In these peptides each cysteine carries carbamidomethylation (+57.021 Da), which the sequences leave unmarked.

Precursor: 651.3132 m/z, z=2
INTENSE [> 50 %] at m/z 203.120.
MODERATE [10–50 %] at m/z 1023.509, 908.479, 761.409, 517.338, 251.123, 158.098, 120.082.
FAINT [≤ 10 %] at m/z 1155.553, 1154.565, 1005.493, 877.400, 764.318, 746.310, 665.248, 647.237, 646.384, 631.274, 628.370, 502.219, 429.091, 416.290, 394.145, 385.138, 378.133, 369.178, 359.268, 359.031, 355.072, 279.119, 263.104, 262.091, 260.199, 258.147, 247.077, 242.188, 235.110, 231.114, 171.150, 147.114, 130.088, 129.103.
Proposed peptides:
  FMDFDETGVLK | 99%
Calculated mass: 1300.6009 Da
Mass error: +8.4 ppm
Cleavages seen: 9 of 10
Protein match: Cytosolic 5'-nucleotidase 3A (NT5C3A, Q9H0P0)
Organism: Homo sapiens
Order not shown by the fragments: F1-M2
Explained peaks: y1+ (147.114), y2+ (260.199), y3+ (359.268), y4+ (416.290), y5+ (517.338), y6+ (646.384), y7+ (761.409), y8+ (908.479), y9+ (1023.509), b2+ (279.119), b3+ (394.145), y1-H2O+ (129.103), y1-NH3+ (130.088), y2-H2O+ (242.188), y6-H2O+ (628.370), y9-H2O+ (1005.493), a2+ (251.123), int(DF-CO) (235.110), int(MD) (247.077), int(TGV) (258.147), int(DF) (263.104), int(DFD) (378.133), imm(F) (120.082)

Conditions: The specimen is from Homo sapiens. These are HCD spectra.